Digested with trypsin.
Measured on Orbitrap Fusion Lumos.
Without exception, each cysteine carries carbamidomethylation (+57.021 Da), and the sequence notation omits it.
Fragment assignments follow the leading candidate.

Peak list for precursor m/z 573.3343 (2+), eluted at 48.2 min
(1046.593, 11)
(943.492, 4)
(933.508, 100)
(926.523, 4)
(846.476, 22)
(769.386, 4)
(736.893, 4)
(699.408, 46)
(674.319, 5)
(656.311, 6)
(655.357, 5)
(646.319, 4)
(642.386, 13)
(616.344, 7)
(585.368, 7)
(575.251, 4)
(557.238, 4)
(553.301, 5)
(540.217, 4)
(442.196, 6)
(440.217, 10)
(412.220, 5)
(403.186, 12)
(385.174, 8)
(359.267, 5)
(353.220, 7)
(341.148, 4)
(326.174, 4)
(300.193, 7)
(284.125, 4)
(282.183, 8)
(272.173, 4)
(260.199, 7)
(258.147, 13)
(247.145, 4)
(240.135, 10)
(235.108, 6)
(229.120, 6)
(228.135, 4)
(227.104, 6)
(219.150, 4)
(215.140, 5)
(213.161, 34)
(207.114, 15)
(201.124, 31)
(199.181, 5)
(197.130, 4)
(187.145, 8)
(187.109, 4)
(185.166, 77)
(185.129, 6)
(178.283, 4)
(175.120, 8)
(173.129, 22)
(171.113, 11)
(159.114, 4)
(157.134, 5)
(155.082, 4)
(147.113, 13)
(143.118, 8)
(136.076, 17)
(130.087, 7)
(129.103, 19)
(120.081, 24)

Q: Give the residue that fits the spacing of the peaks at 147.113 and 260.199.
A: The residue matching the gap of 113.086 is leucine or isoleucine (L/I), residue mass 113.084.

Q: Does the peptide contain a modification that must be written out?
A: No, none.

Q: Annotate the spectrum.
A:
933.508,y9+
185.166,a2+
699.408,y7+
213.161,b2+
201.124,int. LS
120.081,Imm-F
173.129,int. LS-CO
846.476,y8+
129.103,y1-H2O+
207.114,int. SF-CO
147.113,y1+
642.386,y6+
1046.593,y10+
282.183,b3-H2O+
585.368,y5+
300.193,b3+
130.087,y1-NH3+
260.199,y2+
227.104,int. PE
235.108,int. SF
229.120,int. EV
359.267,y3+
284.125,int. GPE
326.174,int. PEV
155.082,int. GP
769.386,b8-H2O+
341.148,int. GGPE

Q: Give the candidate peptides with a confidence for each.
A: VLSFGGPEVLK, probability 99%

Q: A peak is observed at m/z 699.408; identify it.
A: Peak m/z 699.408 -> y7+: the last 7 residues (GGPEVLK), charge 1+.

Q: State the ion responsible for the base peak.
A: Assignment for m/z 933.508: y9+, i.e. the last 9 residues (SFGGPEVLK), charge 1+.

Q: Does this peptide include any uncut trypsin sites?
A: Missed cleavages: none.

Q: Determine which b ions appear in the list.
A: b2 and b3.